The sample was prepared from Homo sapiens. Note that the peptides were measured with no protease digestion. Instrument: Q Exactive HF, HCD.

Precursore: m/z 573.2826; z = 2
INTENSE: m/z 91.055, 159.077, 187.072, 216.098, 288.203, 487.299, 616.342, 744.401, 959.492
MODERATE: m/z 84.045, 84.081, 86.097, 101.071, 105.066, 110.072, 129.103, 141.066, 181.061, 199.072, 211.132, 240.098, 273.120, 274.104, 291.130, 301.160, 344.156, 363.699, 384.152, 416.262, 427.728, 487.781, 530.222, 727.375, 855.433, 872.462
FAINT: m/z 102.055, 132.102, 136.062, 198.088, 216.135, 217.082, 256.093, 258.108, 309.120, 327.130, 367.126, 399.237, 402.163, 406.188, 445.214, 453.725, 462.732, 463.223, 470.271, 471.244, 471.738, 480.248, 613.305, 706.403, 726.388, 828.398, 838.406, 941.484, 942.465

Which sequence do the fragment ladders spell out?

Since the precursor at m/z 573.2826 has charge 2+, its neutral mass is 1144.551 Da.

The y series is read from the C-terminus and starts from water plus a proton (19.018):
y1 132.102: +113.084 = L/I
y2 288.203: +156.101 = R
y3 416.262: +128.059 = Q
y4 487.299: +71.037 = A
y5 616.342: +129.043 = E
y6 744.401: +128.059 = Q
y7 872.462: +128.061 = Q
y8 959.492: +87.030 = S
Gap from the last y ion to MH+: 186.07 = a gap that may be W, or A + D, or E + G (this step gives no order)

Starting from a proton (1.007), the b series reads from the N-terminus:
b? 187.072: +186.065 = a gap that may be W, or A + D, or E + G (this step gives no order)
b? 274.104: +87.032 = S
b? 402.163: +128.059 = Q
b? 530.222: +128.059 = Q

So far the sequence reads <gap 186.065>SQQEAQRL, with masses in place of the unread parts. L is written for L/I.

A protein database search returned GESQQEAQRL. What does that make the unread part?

186.065 Da is GE, whose residues add up to 186.064.
Calculated mass 1144.547 Da; observed 1144.551 Da.

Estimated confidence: 99%
Fragment annotation: 132.102 = y1 | 288.203 = y2 | 416.262 = y3 | 487.299 = y4 | 616.342 = y5 | 744.401 = y6 | 872.462 = y7 | 959.492 = y8 | 480.248 = y8^2 | 187.072 = b2 | 274.104 = b3 | 402.163 = b4 | 530.222 = b5 | 399.237 = y3-NH3 | 470.271 = y4-NH3 | 726.388 = y6-H2O | 727.375 = y6-NH3 | 363.699 = y6-H2O^2 | 855.433 = y7-NH3 | 427.728 = y7-H2O^2 | 941.484 = y8-H2O | 942.465 = y8-NH3 | 471.244 = y8-H2O^2 | 471.738 = y8-NH3^2 | 256.093 = b3-H2O | 384.152 = b4-H2O | 159.077 = a2 | 198.088 = internal SQ-H2O | 199.072 = internal ES-H2O | 216.098 = internal SQ | 217.082 = internal ES | 240.098 = internal QE-H2O | 258.108 = internal QE | 344.156 = internal SQQ | 84.045 = E-H2O immonium | 86.097 = L/I immonium | 101.071 = Q immonium | 102.055 = E immonium